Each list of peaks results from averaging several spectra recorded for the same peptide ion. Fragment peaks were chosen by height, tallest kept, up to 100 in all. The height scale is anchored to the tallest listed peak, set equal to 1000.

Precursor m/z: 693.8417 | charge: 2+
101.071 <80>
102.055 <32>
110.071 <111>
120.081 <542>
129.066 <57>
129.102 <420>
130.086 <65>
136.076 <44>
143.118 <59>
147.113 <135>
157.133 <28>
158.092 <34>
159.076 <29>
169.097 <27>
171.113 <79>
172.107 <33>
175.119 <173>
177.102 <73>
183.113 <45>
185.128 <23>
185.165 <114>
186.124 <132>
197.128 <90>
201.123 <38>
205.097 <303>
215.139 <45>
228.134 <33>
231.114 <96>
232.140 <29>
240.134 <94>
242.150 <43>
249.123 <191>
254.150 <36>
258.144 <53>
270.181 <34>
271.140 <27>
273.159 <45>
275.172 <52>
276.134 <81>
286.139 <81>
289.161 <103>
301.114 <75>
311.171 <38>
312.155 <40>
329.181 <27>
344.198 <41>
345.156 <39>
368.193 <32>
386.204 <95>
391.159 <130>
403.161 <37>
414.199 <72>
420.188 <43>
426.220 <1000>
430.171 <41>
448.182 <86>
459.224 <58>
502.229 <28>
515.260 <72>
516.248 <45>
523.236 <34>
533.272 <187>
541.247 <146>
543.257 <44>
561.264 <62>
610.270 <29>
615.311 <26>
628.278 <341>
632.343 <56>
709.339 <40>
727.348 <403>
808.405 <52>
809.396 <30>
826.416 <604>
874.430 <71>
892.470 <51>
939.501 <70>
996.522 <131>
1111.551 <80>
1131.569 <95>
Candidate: FGADGIVVSN(deam)HGGR
Assignment confidence: confident
Formula: C59H91N19O20
Intensity explained: 65%
Bonds covered: 12 of 13
Source protein: L-lactate dehydrogenase (lldD, P33232)
Residues: 265-278
Identified fragments: y(1) 175.119, y(2) 232.140, y(3) 289.161, y(4) 426.220, y(5) 541.247, y(6) 628.278, y(7) 727.348, y(8) 826.416, y(9) 939.501, y(10) 996.522, y(11) 1111.551, b(2) 205.097, b(3) 276.134, b(4) 391.159, b(5) 448.182, b(6) 561.264, y(1)-NH3 158.092, y(6)-H2O 610.270, y(7)-H2O 709.339, y(8)-H2O 808.405, y(8)-NH3 809.396, b(5)-H2O 430.171, b(6)-H2O 543.257, a(2) 177.102, a(5) 420.188, a(6) 533.272, GA-CO internal 101.071, GA internal 129.066, GI-CO internal 143.118, GI internal 171.113, GIV internal 270.181, DGI internal 286.139, GADG internal 301.114, imm(H) 110.071, imm(F) 120.081

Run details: Source organism: Escherichia coli. Fragment ions were generated by HCD.